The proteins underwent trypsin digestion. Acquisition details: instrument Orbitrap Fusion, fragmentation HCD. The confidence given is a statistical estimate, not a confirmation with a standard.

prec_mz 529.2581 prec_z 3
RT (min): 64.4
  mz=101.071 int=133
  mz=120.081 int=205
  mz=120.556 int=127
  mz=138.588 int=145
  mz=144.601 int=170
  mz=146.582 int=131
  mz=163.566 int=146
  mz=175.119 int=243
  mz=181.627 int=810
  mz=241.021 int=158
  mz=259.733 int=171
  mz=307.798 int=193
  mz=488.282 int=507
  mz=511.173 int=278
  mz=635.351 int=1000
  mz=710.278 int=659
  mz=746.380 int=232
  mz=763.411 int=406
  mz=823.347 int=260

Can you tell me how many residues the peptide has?
13 residues.

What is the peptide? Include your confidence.
DEHEAQIQFALER (0.99)

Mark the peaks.
- 635.351: y5
- 710.278: b6
- 488.282: y4
- 763.411: y6
- 511.173: b4
- 823.347: b7
- 175.119: y1
- 746.380: y6-NH3
- 120.081: immonium F
- 101.071: immonium Q

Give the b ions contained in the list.
b4, b6 and b7.

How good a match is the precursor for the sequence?
Theoretical m/z = 529.2584, thus error = -0.5 ppm.